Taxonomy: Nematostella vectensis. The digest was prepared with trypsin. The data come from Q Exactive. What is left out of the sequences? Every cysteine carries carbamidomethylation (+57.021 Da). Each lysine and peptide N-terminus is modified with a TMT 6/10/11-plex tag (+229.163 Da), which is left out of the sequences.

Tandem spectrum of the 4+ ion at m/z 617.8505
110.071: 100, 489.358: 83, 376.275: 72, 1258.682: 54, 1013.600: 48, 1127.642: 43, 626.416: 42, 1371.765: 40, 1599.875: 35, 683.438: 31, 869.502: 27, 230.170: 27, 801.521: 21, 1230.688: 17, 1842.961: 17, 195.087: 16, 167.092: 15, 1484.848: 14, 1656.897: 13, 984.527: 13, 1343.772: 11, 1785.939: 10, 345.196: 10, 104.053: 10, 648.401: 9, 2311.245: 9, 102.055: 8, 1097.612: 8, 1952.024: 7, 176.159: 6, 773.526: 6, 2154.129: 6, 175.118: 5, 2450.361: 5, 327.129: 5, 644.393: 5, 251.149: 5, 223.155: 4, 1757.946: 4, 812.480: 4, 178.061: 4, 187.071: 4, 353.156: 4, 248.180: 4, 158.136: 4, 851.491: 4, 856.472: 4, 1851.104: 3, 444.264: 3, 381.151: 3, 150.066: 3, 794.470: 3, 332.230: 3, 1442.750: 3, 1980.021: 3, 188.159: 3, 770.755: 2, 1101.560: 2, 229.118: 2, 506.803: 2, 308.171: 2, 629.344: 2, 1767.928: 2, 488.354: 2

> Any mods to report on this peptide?
No, none to report.

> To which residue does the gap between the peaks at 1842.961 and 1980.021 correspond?
Difference 137.060, in line with histidine (H) (residue mass 137.059).

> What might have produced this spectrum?
DVKPDNMLLDGEGHLK
Confidence: confident
Other contenders: none close

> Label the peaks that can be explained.
102.055 E immonium, 104.053 M immonium, 110.071 H immonium, 167.092 int(GH-CO), 187.071 int(GE), 195.087 int(GH), 223.155 int(HL-CO), 229.118 int(LD), 230.170 tag ion, 251.149 int(HL), 308.171 int(GHL), 327.129 int(PDN), 345.196 b1, 376.275 y1, 381.151 int(GEGH), 444.264 b2, 489.358 y2, 626.416 y3, 683.438 y4, 773.526 a3, 794.470 y5-H2O, 801.521 b3, 812.480 y5, 851.491 y6-H2O, 869.502 y6, 984.527 y7, 1013.600 b5, 1097.612 y8, 1127.642 b6, 1230.688 a7, 1258.682 b7, 1343.772 a8, 1371.765 b8, 1484.848 b9, 1599.875 b10, 1656.897 b11, 1757.946 a12, 1767.928 b12-H2O, 1785.939 b12, 1842.961 b13, 1952.024 a14, 1980.021 b14

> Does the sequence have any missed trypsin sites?
Missed cleavages: none.

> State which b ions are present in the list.
b1, b2, b3, b5, b6, b7, b8, b9, b10, b11, b12, b13 and b14.

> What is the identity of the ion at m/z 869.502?
It is y6 at m/z 869.502: the last 6 residues (GEGHLK), charge 1+.